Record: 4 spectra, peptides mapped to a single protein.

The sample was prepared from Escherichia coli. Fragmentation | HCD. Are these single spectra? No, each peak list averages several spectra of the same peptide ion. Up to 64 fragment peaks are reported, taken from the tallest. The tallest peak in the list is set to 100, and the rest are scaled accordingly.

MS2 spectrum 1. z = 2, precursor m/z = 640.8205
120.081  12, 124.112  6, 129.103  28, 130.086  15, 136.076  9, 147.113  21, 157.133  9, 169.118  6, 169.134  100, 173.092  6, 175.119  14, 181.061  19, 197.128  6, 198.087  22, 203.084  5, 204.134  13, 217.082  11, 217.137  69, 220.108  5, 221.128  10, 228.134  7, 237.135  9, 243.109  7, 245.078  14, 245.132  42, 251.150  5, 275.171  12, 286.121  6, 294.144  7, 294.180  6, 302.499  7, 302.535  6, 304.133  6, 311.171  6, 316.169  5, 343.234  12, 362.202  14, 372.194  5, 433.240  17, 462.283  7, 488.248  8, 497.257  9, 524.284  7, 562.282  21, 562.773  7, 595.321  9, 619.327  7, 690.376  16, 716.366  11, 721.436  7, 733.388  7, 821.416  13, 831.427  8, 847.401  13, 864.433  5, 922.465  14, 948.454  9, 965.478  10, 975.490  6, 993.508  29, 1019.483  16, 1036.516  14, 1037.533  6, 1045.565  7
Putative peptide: LMAT(carb)MKEASAGK
Certainty: almost certain, 99%
Ion assignments: 129.103 -> y(1)-H2O, 130.086 -> y(1)-NH3, 147.113 -> y(1), 204.134 -> y(2), 217.137 -> a(2), 245.132 -> b(2), 275.171 -> y(3), 316.169 -> b(3), 362.202 -> y(4), 433.240 -> y(5), 562.282 -> y(6), 690.376 -> y(7), 821.416 -> y(8), 948.454 -> y(9)-NH3, 965.478 -> y(9), 1019.483 -> y(10)-NH3, 1036.516 -> y(10), 1037.533 -> y(10) isotope

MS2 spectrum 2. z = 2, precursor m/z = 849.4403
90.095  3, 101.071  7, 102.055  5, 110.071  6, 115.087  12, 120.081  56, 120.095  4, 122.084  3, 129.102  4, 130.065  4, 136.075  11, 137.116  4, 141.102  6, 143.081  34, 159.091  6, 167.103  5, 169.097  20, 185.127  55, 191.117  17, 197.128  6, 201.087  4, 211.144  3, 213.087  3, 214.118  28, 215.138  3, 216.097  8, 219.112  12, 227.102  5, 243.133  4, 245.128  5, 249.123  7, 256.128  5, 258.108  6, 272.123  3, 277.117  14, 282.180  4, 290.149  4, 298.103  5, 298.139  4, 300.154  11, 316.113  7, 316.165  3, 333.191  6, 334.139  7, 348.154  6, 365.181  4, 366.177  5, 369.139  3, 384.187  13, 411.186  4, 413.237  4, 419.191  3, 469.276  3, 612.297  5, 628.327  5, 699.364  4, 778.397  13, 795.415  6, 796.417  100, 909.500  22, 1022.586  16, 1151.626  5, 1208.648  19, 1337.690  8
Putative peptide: AAAFEGELIPASQIDR(+10)
Certainty: almost certain, 99%
Ion assignments: 101.071 -> Imm-Q, 102.055 -> Imm-E, 115.087 -> a(2), 120.081 -> Imm-F, 141.102 -> PA-CO internal, 143.081 -> b(2), 169.097 -> PA internal, 185.127 -> y(1), 191.117 -> AF-CO internal, 211.144 -> IP internal, 214.118 -> b(3), 215.138 -> EL-CO internal, 216.097 -> SQ internal, 219.112 -> AF internal, 243.133 -> EL internal, 249.123 -> FE-CO internal, 256.128 -> PAS internal, 277.117 -> FE internal, 282.180 -> IPA internal, 290.149 -> AAF internal, 298.103 -> EGE-H2O internal, 300.154 -> y(2), 316.113 -> EGE internal, 334.139 -> FEG internal, 348.154 -> AFE internal, 384.187 -> PASQ internal, 413.237 -> y(3), 419.191 -> AAFE internal, 612.297 -> PASQID internal, 628.327 -> y(5), 699.364 -> y(6), 778.397 -> y(14)++, 796.417 -> y(7), 909.500 -> y(8), 1022.586 -> y(9), 1151.626 -> y(10), 1208.648 -> y(11), 1337.690 -> y(12)

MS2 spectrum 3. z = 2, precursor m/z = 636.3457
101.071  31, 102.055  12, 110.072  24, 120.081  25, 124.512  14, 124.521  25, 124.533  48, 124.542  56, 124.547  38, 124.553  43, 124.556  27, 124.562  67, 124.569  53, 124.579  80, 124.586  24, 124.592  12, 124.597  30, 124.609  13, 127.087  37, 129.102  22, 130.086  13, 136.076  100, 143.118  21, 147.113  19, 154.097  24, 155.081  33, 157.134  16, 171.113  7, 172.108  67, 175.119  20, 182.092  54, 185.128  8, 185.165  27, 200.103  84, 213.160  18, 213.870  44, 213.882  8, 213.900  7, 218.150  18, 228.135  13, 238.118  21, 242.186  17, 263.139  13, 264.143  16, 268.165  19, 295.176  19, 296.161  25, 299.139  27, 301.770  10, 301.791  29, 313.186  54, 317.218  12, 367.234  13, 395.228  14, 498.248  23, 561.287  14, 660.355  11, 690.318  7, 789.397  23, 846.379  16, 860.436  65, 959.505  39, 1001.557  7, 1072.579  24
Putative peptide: QAIVAEVS(fo)EVAK
Certainty: almost certain, 99%
Ion assignments: 101.071 -> a(1), 102.055 -> Imm-E, 129.102 -> y(1)-H2O, 130.086 -> y(1)-NH3, 147.113 -> y(1), 172.108 -> a(2), 182.092 -> b(2)-H2O, 200.103 -> b(2), 218.150 -> y(2), 295.176 -> b(3)-H2O, 296.161 -> b(3)-NH3, 313.186 -> b(3), 317.218 -> y(3), 395.228 -> b(4)-NH3, 561.287 -> y(5), 660.355 -> y(6), 789.397 -> y(7), 860.436 -> y(8), 959.505 -> y(9), 1072.579 -> y(10)

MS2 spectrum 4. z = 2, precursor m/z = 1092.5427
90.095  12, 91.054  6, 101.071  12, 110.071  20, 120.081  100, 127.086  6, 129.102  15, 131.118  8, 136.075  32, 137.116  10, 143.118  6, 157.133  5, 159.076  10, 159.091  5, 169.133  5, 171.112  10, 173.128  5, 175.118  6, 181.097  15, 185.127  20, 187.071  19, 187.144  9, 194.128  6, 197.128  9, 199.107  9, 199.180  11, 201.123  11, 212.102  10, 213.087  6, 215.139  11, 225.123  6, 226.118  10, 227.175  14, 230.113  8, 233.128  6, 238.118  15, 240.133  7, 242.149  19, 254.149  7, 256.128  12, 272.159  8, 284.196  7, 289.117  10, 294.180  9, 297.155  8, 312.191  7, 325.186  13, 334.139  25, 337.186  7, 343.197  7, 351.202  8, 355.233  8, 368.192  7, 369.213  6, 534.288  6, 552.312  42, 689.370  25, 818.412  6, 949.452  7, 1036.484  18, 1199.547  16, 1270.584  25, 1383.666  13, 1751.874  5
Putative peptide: DAFVGPTLIAYSMEHPGAAAR(+10)
Certainty: almost certain, 99%
Ion assignments: 110.071 -> Imm-H, 120.081 -> Imm-F, 136.075 -> Imm-Y, 159.076 -> a(2), 171.112 -> PT-CO internal, 181.097 -> PT-H2O internal, 185.127 -> y(1), 187.071 -> b(2), 187.144 -> TL-CO internal, 197.128 -> TL-H2O internal, 199.107 -> PT internal, 199.180 -> LI-CO internal, 215.139 -> TL internal, 226.118 -> PGA internal, 227.175 -> LI internal, 238.118 -> GPT-H2O internal, 254.149 -> VGP internal, 256.128 -> GPT internal, 294.180 -> PTL-H2O internal, 297.155 -> PGAA internal, 312.191 -> PTL internal, 334.139 -> b(3), 368.192 -> PGAAA internal, 369.213 -> GPTL internal, 552.312 -> y(6), 689.370 -> y(7), 818.412 -> y(8), 949.452 -> y(9), 1036.484 -> y(10), 1199.547 -> y(11), 1270.584 -> y(12), 1383.666 -> y(13), 1751.874 -> y(17)

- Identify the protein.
  Large ribosomal subunit protein uL10 (rplJ, P0A7J3).

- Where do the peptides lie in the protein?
  QAIVAEVSEVAK (9-20), DAFVGPTLIAYSMEHPGAAAR (74-94), AAAFEGELIPASQIDR (110-125), LMATMKEASAGK (139-150).

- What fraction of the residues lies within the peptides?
  Sequence coverage: 61/165 residues, 37%.